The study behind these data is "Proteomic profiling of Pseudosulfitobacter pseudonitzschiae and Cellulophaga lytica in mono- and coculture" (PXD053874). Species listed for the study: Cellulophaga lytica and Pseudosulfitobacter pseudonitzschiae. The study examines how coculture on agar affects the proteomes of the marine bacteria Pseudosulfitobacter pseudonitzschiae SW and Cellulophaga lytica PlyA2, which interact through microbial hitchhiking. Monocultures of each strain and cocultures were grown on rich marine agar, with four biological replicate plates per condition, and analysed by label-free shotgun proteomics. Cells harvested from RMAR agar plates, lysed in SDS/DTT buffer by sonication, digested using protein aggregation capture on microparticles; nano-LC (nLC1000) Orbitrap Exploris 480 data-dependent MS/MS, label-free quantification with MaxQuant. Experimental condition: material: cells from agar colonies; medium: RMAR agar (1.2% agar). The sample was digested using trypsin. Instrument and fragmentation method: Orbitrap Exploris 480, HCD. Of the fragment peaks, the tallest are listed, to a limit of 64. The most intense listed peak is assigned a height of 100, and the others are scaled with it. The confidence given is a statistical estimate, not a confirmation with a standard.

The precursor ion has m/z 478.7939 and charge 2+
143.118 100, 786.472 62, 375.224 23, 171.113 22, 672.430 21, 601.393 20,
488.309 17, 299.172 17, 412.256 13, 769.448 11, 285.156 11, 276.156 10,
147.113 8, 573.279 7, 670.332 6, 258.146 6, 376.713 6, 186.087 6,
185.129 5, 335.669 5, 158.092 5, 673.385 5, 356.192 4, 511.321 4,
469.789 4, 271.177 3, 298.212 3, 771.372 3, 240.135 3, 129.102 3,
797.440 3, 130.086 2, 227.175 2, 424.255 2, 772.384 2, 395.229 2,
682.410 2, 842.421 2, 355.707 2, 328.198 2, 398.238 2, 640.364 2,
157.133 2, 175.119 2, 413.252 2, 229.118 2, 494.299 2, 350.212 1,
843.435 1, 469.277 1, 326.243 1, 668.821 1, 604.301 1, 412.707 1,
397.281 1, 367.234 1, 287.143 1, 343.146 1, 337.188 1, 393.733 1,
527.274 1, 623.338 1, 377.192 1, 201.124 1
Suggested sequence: GINALIVEK
How sure: 99%
Other candidates: none
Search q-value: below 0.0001 | Protein's organism: Cellulophaga lytica | Order taken from the database: G1-I2
Ion assignments:
m/z 129.102: y1-18
m/z 130.086: y1-17
m/z 143.118: a2
m/z 147.113: y1
m/z 157.133: int. AL-28
m/z 158.092: int. NA-28
m/z 171.113: b2
m/z 185.129: int. AL
m/z 186.087: int. NA
m/z 201.124: int. VE-28
m/z 227.175: int. LI
m/z 229.118: int. VE
m/z 258.146: y2-18
m/z 276.156: y2
m/z 285.156: b3
m/z 298.212: int. ALI
m/z 299.172: int. INA
m/z 326.243: int. LIV
m/z 328.198: a4
m/z 356.192: b4
m/z 375.224: y3
m/z 397.281: int. ALIV
m/z 412.256: int. INAL
m/z 469.277: b5
m/z 469.789: prec-18^2
m/z 488.309: y4
m/z 601.393: y5
m/z 672.430: y6
m/z 769.448: y7-17
m/z 786.472: y7